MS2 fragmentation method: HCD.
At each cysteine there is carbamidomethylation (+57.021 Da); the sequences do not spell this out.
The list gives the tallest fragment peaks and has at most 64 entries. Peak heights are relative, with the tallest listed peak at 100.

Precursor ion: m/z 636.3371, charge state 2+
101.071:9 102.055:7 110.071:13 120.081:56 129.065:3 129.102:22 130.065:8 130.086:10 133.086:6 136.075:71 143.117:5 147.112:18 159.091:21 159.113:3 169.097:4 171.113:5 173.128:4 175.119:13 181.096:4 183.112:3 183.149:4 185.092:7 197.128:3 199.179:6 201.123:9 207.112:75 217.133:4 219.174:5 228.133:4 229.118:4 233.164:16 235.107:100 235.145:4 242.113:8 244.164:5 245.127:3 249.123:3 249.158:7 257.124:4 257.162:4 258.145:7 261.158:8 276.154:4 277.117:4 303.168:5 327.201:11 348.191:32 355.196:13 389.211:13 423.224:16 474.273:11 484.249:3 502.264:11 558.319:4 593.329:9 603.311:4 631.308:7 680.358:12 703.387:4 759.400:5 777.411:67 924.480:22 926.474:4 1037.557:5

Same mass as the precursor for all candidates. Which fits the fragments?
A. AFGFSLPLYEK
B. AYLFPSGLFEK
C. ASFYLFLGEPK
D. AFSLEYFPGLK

The answer is B. Matched b and y ions by option: 2 for A, 11 for B, 2 for C and 1 for D.

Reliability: 99%
Annotated peaks:
147.112,y1
276.154,y2
423.224,y3
593.329,y5
680.358,y6
777.411,y7
389.211,y7++
924.480,y8
1037.557,y9
235.107,b2
348.191,b3
129.102,y1-H2O
130.086,y1-NH3
258.145,y2-H2O
759.400,y7-H2O
207.112,a2
143.117,int. GL-CO
171.113,int. GL
185.092,int. PS
217.133,int. FP-CO
233.164,int. LF-CO
242.113,int. PSG
245.127,int. FP
249.123,int. FE-CO
261.158,int. LF
277.117,int. FE
355.196,int. PSGL
502.264,int. PSGLF
631.308,int. PSGLFE
102.055,E immonium
120.081,F immonium
136.075,Y immonium